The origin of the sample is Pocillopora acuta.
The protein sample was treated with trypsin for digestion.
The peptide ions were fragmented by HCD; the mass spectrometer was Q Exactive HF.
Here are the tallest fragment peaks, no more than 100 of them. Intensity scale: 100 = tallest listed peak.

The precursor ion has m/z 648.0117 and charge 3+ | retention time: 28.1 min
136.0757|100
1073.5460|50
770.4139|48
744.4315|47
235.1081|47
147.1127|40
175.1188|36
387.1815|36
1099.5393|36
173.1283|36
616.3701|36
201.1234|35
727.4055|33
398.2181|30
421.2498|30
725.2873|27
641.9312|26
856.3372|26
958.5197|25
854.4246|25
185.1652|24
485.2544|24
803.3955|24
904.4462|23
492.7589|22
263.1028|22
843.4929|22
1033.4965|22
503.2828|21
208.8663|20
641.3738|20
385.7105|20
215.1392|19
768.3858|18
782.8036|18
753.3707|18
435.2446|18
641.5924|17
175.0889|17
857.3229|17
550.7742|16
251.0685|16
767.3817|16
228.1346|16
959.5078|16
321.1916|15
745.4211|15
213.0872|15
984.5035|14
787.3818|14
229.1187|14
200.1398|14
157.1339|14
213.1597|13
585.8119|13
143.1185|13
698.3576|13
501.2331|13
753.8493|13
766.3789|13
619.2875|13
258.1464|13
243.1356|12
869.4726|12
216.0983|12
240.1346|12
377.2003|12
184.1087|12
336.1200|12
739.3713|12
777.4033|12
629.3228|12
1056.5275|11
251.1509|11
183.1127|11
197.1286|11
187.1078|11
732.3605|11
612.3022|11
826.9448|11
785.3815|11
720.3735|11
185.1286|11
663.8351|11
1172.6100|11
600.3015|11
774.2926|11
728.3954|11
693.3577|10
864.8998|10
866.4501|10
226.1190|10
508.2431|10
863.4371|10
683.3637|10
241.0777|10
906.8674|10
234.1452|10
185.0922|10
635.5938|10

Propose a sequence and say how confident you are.
  KRLQDEVDDVQLNLEK (confidence 0.99)

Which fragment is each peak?
y1 (147.11); y4 (503.28); y5 (616.37); y6 (744.43); y7 (843.49); y8 (958.52); y9 (1073.55); y10 (1172.61); b5 (641.37); b5(2+) (321.19); b6 (770.41); b6(2+) (385.71); b7 (869.47); b7(2+) (435.24); b8 (984.50); b8(2+) (492.76); b9 (1099.54); b11(2+) (663.84); b12(2+) (720.37); b13(2+) (777.40); y2-H2O (258.15); y4-H2O(2+) (243.14); y6-NH3 (727.41); y9-NH3 (1056.53); b6-NH3(2+) (377.20); b13-H2O(2+) (768.39)

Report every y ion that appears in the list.
y1, y4, y5, y6, y7, y8, y9 and y10.

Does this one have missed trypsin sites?
2 found, after K1 and R2.

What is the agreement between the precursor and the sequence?
Compared with the calculated m/z (648.0128), the error amounts to -1.8 ppm.